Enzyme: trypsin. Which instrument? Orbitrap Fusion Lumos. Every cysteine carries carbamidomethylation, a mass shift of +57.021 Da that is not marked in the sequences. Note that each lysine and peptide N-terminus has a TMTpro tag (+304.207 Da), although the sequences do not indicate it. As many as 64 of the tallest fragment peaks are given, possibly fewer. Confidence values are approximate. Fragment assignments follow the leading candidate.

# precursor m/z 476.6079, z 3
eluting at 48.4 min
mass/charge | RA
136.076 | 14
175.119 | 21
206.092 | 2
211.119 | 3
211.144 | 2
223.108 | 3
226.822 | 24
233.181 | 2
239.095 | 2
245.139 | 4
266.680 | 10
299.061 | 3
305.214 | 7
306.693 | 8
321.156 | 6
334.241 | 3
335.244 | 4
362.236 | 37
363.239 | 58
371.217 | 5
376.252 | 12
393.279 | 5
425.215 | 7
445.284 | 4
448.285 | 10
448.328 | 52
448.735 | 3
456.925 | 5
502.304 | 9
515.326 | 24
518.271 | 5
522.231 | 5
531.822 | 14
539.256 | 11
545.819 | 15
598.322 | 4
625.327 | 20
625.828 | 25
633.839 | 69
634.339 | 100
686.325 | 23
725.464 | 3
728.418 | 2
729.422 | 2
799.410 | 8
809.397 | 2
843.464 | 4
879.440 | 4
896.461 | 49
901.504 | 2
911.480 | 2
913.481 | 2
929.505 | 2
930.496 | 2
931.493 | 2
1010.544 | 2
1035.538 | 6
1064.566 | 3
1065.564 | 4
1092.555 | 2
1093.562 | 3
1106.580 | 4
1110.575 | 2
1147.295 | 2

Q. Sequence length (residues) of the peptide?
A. A total of 9 residues.

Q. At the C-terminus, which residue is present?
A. Arginine, written R.

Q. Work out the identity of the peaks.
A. 175.12 y(1)+; 425.22 y(3)+; 539.26 y(4)+; 686.33 y(5)+; 799.41 y(6)+; 896.46 y(7)+; 448.74 y(7)++; 376.25 b(1)+; 266.68 b(2)++; 445.28 b(5)++; 502.30 b(6)++; 545.82 b(7)++; 321.16 y(2)-NH3+; 522.23 y(4)-NH3+; 879.44 y(7)-NH3+; 1035.54 y(8)-NH3+; 518.27 y(8)-NH3++; 515.33 b(2)-NH3+; 306.69 b(3)-NH3++; 725.46 b(4)-NH3+; 363.24 b(4)-NH3++; 211.14 internal PL; 136.08 Imm-Y; 305.21 whole tag

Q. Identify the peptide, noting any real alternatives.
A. ARPLFNSYR
Posterior probability: 0.99

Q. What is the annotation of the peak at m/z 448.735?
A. m/z: 448.735 | Ion: y(7)++ | Description: the last 7 residues (PLFNSYR), charge 2+